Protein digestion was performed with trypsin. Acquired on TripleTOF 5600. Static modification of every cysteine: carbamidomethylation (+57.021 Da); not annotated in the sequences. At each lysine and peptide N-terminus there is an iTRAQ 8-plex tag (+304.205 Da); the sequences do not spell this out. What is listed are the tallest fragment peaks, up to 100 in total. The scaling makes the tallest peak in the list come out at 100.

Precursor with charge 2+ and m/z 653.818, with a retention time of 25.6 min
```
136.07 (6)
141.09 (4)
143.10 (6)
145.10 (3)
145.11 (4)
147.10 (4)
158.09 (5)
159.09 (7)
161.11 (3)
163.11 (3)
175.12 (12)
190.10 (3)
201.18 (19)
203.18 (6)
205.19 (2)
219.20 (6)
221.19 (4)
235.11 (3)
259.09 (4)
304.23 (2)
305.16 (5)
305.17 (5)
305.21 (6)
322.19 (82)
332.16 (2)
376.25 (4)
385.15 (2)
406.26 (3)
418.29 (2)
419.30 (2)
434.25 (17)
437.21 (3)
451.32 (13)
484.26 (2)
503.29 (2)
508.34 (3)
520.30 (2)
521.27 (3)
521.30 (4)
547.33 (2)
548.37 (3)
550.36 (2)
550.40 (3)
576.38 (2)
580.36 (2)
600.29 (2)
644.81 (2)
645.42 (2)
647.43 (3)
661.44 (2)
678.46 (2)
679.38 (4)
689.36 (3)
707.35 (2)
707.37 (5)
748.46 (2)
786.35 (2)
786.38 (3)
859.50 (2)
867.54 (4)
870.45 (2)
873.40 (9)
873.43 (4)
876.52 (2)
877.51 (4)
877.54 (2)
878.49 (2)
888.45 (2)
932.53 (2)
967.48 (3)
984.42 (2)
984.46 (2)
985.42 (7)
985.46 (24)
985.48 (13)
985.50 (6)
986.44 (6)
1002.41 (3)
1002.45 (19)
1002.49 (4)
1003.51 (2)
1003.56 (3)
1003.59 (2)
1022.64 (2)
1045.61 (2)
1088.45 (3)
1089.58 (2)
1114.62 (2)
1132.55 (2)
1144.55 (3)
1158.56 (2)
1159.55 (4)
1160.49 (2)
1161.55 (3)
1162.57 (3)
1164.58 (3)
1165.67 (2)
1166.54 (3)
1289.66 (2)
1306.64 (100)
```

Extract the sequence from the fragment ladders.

The neutral mass of the precursor (m/z 653.818, 2+) is 1305.621 Da.

The y series is read from the C-terminus and starts from water plus a proton (19.018):
y1 175.12: +156.10 = R
y2 322.19: +147.07 = F
y3 437.21: +115.02 = D
y5 786.35: +349.14 = possibly W + Y (order not shown)
y6 873.40: +87.05 = S
Intact peptide (MH+) less the final y ion: 433.23 = E with the terminal +304.21

b ions, from the N-terminus, starting at a proton (1.007):
b1 434.25: +433.24 = E with the terminal +304.21
b2 521.30: +87.05 = S
b3 707.37: +186.07 = W
b5 985.46: +278.09 = possibly D + Y, or F + M, or M + M(+15.99) (order not shown)
Remaining mass between the last b ion and MH+ - H2O: 303.16 = possibly F + R (order not shown)

From b 707.37, y 437.21 and the neutral mass: 163.06 = Y

Peptide: ESWYDFR | calculated mass: 1305.630 Da.

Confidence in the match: 99%
Annotation:
158.09  y1-NH3
159.09  W immonium
175.12  y1
305.16  y2-NH3
322.19  y2
406.26  a1
434.25  b1
437.21  y3
521.30  b2
644.81  parent-H2O++
679.38  a3
689.36  b3-H2O
707.37  b3
786.35  y5
873.40  y6
985.46  b5
1306.64  parent